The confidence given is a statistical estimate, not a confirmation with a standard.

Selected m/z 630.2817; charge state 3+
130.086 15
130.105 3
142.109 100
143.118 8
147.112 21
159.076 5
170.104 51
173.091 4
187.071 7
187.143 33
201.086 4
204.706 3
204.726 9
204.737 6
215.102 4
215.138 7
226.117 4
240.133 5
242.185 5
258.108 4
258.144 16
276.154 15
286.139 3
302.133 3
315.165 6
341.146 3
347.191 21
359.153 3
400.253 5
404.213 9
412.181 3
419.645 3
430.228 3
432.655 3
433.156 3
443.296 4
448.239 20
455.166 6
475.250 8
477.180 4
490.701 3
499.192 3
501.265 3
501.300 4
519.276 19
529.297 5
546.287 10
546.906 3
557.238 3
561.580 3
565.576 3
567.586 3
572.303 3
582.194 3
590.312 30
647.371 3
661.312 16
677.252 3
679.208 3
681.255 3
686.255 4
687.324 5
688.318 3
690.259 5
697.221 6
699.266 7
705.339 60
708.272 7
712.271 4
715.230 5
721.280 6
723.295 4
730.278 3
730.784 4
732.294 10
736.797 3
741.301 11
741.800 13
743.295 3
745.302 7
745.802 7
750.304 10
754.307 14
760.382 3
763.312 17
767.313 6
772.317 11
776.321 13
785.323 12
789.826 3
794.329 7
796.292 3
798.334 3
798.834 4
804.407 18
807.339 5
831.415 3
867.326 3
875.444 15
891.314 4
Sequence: TLKGETTTEAVDAATAEK plus an iron(III) ion in place of three protons (+52.911 Da), site not determined, probability 90%
From protein: Immunoglobulin G-binding protein G (spg, P06654)
Location: 237-254
Species: Streptococcus sp.
Precursor neutral mass: 1887.823 Da
Explained peaks:
147.112 y1
276.154 y2
347.191 y3
448.239 y4
519.276 y5
590.312 y6
705.339 y7
804.407 y8
875.444 y9
745.302 y14^2
215.138 b2
400.253 b4
807.339 b16^2
130.086 y1-NH3
258.144 y2-H2O
430.228 y4-H2O
501.265 y5-H2O
572.303 y6-H2O
687.324 y7-H2O
688.318 y7-NH3
763.312 b15-NH3^2
798.334 b16-H2O^2
798.834 b16-NH3^2
187.143 a2
258.108 int(DAA)
286.139 int(AVD)
302.133 int(TEA)
315.165 int(AATA)
359.153 int(DAAT)
745.802 y14^2 isotope

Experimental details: Organism of origin: Mus musculus. Experimental condition: genotype: wild type; treatment: anti-DBT antibody pull-down. Proteins were cut into peptides with trypsin. Fragmentation: HCD; instrument: Q Exactive.